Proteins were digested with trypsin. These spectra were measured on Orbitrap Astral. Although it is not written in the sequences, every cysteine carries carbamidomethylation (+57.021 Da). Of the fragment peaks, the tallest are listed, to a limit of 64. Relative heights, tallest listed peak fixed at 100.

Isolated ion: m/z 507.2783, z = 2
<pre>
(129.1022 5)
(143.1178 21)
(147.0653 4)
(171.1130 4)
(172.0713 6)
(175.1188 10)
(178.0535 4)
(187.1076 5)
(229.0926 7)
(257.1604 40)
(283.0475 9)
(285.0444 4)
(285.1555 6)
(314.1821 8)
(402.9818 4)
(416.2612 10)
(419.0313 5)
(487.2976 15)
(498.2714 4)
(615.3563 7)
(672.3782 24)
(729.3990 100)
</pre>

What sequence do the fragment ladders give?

The precursor is at m/z 507.2783, its charge is 2+, and its neutral mass is 1012.542 Da.

With water plus a proton (19.018) as the starting point, the y ladder from the C-terminus reads:
y1 175.1188: +156.1010 = R
y? 416.2612: +241.1424 = a gap, perhaps L/I + Q
y? 487.2976: +71.0364 = A
y? 615.3563: +128.0587 = Q
y? 672.3782: +57.0219 = G
y? 729.3990: +57.0208 = G
Going from the last y ion to the whole peptide (MH+): 284.15 = a gap, perhaps Q + R

b fragments, read from the N-terminus, starting with one proton (1.007):
b? 172.0713: +171.0640 = a gap, perhaps G + N
b? 285.1555: +113.0842 = L/I

Reading, N- to C-terminus: <gap 171.0640>LGGQA<gap 241.1424>R (unresolved stretches are given as masses). Each L may be isoleucine.

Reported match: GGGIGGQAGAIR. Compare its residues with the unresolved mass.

The gap of 171.0640 is GGG, calculated 171.064.
The gap of 241.1424 is GAI, calculated 241.143.
Calculated mass 1012.541 Da; observed 1012.542 Da.

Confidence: 99%
Ion assignments: 143.1178 internal-GI-CO, 171.1130 internal-GI, 172.0713 b3, 175.1188 y1, 257.1604 a4, 285.1555 b4, 416.2612 y4, 487.2976 y5, 498.2714 precursor-H2O++, 615.3563 y6, 672.3782 y7, 729.3990 y8